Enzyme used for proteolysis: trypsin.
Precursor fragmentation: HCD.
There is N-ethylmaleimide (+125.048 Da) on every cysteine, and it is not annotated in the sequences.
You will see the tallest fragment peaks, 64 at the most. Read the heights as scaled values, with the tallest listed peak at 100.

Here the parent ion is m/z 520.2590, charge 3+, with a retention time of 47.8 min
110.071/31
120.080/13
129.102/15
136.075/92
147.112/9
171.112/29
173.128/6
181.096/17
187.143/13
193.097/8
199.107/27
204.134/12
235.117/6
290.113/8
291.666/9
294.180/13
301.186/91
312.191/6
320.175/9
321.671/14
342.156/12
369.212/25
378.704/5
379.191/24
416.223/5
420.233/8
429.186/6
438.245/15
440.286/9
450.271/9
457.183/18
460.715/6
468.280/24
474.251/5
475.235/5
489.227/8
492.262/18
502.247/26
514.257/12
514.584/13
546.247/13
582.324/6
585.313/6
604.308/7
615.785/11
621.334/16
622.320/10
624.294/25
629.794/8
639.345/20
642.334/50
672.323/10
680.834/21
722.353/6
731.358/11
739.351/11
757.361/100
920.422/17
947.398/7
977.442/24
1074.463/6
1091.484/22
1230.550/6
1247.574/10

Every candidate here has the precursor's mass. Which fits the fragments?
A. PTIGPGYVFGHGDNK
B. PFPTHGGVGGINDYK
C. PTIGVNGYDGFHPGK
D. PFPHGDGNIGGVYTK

C: PTIGVNGYDGFHPGK. b and y ions with a match: 8 for A, 2 for B, 25 for C and 3 for D.

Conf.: 0.99
Ions assigned:
m/z 757.361: y7
m/z 136.075: imm Y
m/z 301.186: y3
m/z 642.334: y6
m/z 110.071: imm H
m/z 171.112: a2
m/z 199.107: b2
m/z 624.294: y12++
m/z 369.212: b4
m/z 468.280: b5
m/z 977.442: y9
m/z 1091.484: y10
m/z 680.834: y13++
m/z 639.345: b7
m/z 457.183: internal DGFH
m/z 920.422: y8
m/z 181.096: b2-H2O
m/z 621.334: b7-H2O
m/z 438.245: y4
m/z 129.102: y1-H2O
m/z 321.671: y6++
m/z 294.180: b3-H2O
m/z 120.080: imm F
m/z 514.584: precursor-NH3+++
m/z 546.247: y10++
m/z 342.156: internal GFH
m/z 514.257: precursor-H2O+++
m/z 204.134: y2
m/z 731.358: y14++
m/z 615.785: y12-NH3++
m/z 739.351: y7-H2O
m/z 672.323: y13-NH3++
m/z 622.320: b7-NH3
m/z 1247.574: y12
m/z 440.286: a5
m/z 147.112: y1
m/z 450.271: b5-H2O
m/z 420.233: y4-H2O
m/z 489.227: y9++
m/z 629.794: b12++
m/z 235.117: internal HP
m/z 585.313: y5
m/z 460.715: y8++
m/z 1074.463: y10-NH3
m/z 312.191: b3
m/z 1230.550: y12-NH3
m/z 722.353: y14-H2O++
m/z 582.324: b6